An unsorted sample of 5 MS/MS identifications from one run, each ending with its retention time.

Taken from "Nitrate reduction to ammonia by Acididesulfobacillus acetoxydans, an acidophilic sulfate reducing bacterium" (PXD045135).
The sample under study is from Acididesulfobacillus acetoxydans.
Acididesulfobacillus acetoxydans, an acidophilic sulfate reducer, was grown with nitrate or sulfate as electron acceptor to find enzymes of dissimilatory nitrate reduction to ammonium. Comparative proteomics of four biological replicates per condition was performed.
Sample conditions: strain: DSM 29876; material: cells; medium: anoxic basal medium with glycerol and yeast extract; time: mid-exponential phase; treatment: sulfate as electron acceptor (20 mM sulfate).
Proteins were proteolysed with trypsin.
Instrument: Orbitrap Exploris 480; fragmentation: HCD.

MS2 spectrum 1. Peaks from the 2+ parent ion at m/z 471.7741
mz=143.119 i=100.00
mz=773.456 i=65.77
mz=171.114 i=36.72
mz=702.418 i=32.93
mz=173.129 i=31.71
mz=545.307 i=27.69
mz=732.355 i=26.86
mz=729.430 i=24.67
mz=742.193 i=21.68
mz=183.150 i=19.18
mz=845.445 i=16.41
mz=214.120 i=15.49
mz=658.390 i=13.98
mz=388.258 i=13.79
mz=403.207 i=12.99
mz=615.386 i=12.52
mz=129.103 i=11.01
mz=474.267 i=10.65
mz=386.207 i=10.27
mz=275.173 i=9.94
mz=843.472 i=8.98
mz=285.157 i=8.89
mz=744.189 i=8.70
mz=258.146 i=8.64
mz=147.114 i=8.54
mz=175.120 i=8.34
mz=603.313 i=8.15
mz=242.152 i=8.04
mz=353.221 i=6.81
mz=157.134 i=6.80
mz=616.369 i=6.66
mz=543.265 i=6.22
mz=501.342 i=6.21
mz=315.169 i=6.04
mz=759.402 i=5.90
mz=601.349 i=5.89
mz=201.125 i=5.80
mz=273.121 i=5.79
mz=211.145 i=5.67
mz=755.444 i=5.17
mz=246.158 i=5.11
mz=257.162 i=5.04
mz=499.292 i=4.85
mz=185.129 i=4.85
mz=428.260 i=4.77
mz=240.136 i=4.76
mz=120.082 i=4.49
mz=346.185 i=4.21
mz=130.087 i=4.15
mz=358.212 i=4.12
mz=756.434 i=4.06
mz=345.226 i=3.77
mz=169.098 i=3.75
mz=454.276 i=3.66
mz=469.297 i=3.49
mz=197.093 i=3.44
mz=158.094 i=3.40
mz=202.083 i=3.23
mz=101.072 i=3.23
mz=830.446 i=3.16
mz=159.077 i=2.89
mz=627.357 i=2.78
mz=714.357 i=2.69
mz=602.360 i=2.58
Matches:
- VNALAEAVR - 0.99
Annotated peaks: 158.09 [y1-NH3], 175.12 [y1], 197.09 [b2-NH3], 214.12 [b2], 257.16 [a3], 285.16 [b3], 345.23 [y3], 474.27 [y4], 545.31 [y5], 658.39 [y6], 729.43 [y7], 843.47 [y8]
RT (min): 18.8

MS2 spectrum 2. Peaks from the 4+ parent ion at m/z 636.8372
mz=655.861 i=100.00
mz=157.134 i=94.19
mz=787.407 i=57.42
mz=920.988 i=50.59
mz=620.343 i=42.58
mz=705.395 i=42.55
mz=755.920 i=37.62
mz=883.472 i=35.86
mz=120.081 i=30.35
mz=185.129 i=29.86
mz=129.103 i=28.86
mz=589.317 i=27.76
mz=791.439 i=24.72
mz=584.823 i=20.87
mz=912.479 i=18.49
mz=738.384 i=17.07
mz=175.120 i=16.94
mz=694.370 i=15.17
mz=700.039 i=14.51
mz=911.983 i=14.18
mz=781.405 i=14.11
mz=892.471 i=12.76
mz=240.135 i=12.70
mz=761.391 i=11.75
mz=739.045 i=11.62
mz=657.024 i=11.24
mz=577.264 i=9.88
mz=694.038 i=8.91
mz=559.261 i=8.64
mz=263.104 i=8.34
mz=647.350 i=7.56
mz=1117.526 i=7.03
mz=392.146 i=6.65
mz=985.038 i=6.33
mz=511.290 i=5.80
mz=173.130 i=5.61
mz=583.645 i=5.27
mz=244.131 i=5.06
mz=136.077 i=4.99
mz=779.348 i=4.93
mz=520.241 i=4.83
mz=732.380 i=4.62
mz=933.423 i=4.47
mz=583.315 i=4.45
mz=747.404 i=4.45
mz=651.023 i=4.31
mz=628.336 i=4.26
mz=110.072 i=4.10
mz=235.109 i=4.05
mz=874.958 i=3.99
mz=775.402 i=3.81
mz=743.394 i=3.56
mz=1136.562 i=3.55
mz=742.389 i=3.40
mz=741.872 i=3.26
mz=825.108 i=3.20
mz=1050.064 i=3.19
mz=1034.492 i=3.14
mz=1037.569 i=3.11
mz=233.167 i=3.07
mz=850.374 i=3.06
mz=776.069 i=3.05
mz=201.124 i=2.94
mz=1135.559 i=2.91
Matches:
- ALFDEKGW(+15.99)ATVAAFQTRNPLHR - 0.90
Annotated peaks: 110.07 [Imm-H], 120.08 [Imm-F], 157.13 [a2], 173.13 [internal TV-CO], 175.12 [y1], 185.13 [b2], 201.12 [internal TV], 235.11 [internal FD-CO], 263.10 [internal FD], 392.15 [internal FDE], 511.29 [y8++], 520.24 [internal FDEK], 584.82 [y9++], 620.34 [y10++], 647.35 [y11-NH3++], 655.86 [y11++], 657.02 [y17+++], 700.04 [y18+++], 705.40 [y12++], 738.38 [y19+++], 747.40 [y13-NH3++], 755.92 [y13++], 761.39 [b7], 787.41 [y20+++], 791.44 [y14++], 825.11 [y21+++], 883.47 [y15-H2O++], 892.47 [y15++], 911.98 [y16-H2O++], 912.48 [y16-NH3++], 920.99 [y16++], 985.04 [y17++], 1034.49 [b9], 1135.56 [b10], 1136.56 [b10 iso1]
RT (min): 29.2

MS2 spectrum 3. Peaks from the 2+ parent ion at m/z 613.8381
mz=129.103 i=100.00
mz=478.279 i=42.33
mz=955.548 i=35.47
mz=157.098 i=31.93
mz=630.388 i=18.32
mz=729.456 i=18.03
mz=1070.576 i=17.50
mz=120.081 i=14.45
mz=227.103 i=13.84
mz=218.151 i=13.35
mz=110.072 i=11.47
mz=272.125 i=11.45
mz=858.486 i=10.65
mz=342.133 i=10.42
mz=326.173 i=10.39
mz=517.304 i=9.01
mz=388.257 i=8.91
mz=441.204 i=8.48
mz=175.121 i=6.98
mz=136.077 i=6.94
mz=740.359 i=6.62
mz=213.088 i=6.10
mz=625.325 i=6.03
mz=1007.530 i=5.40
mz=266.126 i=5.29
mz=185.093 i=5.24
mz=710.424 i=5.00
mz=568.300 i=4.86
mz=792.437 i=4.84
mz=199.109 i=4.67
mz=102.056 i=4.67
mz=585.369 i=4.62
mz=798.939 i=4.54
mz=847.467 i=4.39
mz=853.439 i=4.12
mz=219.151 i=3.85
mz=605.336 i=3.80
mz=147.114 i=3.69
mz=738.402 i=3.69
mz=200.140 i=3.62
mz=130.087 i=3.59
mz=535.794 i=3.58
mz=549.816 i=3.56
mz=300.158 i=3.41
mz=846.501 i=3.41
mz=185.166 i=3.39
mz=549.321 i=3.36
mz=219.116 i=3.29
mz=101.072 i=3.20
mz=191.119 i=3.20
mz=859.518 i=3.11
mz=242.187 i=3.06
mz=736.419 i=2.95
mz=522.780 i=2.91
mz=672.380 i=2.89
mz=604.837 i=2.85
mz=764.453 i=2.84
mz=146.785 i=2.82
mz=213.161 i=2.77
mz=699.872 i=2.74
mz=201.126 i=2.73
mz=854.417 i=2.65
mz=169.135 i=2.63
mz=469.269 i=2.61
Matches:
- GVDPEVIEGLKA - 0.99
Annotated peaks: 102.06 [Imm-E], 129.10 [a2], 157.10 [b2], 185.09 [internal DP-CO], 185.17 [internal VI-CO], 199.11 [internal PE-CO], 200.14 [y2-H2O], 201.13 [y2-NH3], 213.09 [internal DP], 213.16 [internal VI], 218.15 [y2], 227.10 [internal PE], 242.19 [internal LK], 272.13 [b3], 300.16 [internal IEG], 326.17 [internal PEV], 342.13 [internal DPE], 388.26 [y4], 469.27 [y9-H2O++], 478.28 [y9++], 517.30 [y5], 535.79 [y10++], 568.30 [internal PEVIE], 604.84 [precursor-H2O++], 605.34 [precursor-H2O++ iso1], 625.33 [internal PEVIEG], 630.39 [y6], 729.46 [y7], 955.55 [y9], 1070.58 [y10]
RT (min): 26.4

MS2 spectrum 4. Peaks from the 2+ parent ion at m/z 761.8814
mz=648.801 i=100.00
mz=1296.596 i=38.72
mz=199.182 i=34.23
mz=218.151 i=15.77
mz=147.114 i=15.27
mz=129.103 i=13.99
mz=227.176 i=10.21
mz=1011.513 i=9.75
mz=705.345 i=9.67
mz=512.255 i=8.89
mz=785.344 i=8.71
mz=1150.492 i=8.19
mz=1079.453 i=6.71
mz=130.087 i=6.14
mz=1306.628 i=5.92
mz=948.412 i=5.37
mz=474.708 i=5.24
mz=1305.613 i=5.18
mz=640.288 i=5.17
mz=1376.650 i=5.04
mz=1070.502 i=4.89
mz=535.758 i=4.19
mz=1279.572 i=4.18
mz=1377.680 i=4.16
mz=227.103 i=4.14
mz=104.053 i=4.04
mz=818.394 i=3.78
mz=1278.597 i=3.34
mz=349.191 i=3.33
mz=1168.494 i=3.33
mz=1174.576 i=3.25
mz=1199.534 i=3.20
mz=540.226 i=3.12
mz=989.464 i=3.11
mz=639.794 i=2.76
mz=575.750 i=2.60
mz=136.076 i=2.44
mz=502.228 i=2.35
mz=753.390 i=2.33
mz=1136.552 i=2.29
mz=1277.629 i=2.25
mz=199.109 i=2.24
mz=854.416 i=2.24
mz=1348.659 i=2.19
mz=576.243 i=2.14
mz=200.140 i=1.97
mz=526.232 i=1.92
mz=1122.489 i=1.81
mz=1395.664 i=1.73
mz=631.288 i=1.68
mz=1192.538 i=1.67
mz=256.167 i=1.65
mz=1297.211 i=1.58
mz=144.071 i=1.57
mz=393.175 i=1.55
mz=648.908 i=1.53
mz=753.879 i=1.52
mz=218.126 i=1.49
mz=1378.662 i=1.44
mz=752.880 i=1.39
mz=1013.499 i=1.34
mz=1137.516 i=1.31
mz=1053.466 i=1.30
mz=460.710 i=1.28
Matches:
- LLPESERADYMAK - 0.90
Annotated peaks: 104.05 [Imm-M], 129.10 [y1-H2O], 130.09 [y1-NH3], 136.08 [Imm-Y], 147.11 [y1], 199.11 [internal PE-CO], 199.18 [a2], 200.14 [y2-H2O], 218.15 [y2], 227.10 [internal PE], 227.18 [b2], 349.19 [y3], 502.23 [internal ESER], 512.26 [y4], 535.76 [y9++], 639.79 [y11-H2O++], 640.29 [y11-NH3++], 648.80 [y11++], 705.35 [y12++], 752.88 [precursor-H2O++], 854.42 [y7], 1011.51 [b9], 1053.47 [y9-NH3], 1070.50 [y9], 1174.58 [b10], 1199.53 [y10], 1277.63 [a11], 1278.60 [y11-H2O], 1279.57 [y11-NH3], 1296.60 [y11], 1305.61 [b11], 1348.66 [a12], 1376.65 [b12]
RT (min): 22.3

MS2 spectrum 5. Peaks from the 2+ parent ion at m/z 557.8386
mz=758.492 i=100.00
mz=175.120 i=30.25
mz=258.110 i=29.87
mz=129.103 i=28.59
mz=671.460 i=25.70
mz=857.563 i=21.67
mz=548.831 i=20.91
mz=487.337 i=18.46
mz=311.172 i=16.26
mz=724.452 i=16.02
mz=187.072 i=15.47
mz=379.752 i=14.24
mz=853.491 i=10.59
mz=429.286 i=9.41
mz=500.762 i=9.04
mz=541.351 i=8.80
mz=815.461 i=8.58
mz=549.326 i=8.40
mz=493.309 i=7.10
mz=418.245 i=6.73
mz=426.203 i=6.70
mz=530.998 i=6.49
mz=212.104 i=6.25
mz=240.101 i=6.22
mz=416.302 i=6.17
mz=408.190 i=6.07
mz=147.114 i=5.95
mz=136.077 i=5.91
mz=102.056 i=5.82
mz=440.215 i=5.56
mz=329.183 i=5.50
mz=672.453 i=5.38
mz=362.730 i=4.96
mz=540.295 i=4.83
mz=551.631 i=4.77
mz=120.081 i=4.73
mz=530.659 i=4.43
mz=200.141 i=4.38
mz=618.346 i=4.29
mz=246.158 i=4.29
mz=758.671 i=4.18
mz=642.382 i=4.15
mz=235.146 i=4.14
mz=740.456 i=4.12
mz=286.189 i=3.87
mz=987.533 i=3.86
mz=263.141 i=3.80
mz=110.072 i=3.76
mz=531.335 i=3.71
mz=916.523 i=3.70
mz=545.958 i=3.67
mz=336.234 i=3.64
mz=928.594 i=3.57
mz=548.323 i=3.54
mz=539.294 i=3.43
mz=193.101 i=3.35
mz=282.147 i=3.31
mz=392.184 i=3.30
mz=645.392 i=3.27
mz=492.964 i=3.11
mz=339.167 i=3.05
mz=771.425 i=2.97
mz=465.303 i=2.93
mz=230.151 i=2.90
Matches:
- EGAVSIAAIKR - 0.99
Annotated peaks: 102.06 [a1], 175.12 [y1], 187.07 [b2], 240.10 [b3-H2O], 258.11 [b3], 286.19 [y2-NH3], 336.23 [y6++], 339.17 [b4-H2O], 379.75 [y7++], 416.30 [y3], 426.20 [b5-H2O], 429.29 [y8++], 487.34 [y4], 493.31 [y10++], 541.35 [y5-NH3], 548.83 [precursor-H2O++], 549.33 [precursor-NH3++], 671.46 [y6], 758.49 [y7], 857.56 [y8], 928.59 [y9]
RT (min): 15.2